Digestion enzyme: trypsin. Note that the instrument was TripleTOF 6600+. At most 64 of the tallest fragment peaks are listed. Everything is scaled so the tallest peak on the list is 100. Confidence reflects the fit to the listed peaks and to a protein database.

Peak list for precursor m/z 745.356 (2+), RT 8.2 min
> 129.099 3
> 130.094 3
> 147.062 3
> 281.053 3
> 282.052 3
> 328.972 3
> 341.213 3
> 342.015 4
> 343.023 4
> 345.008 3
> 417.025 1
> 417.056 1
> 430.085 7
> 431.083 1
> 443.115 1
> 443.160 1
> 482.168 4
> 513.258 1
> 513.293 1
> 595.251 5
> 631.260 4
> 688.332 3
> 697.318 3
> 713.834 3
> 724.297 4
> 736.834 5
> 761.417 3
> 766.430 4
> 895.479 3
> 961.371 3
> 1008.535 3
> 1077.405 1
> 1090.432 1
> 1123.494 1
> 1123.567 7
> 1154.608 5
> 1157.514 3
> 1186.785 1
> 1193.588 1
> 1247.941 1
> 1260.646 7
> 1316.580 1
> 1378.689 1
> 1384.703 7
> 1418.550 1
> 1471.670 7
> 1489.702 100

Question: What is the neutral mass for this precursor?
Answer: A neutral mass of 1488.697 Da follows from (m/z − 1.00728) × 2.

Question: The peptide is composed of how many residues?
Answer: A total of 13 residues.

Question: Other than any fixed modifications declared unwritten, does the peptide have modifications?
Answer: Modifications to report: none.

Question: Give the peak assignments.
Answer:
  766.43 y7
  895.48 y8 +E
  1008.54 y9 +L
  1123.57 y10 +D
  1260.65 y11 +H
  688.33 y12++ +D
  482.17 b4
  595.25 b5 +L
  724.30 b6 +E
  1157.51 b10
  736.83 precursor-NH3++

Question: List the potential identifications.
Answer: NDHDLETGFKGTR 99%

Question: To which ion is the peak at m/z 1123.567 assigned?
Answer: For m/z 1123.567, the assignment is y10: the last 10 residues (DLETGFKGTR), charge 1+.

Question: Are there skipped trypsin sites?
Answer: 1 found, after K10.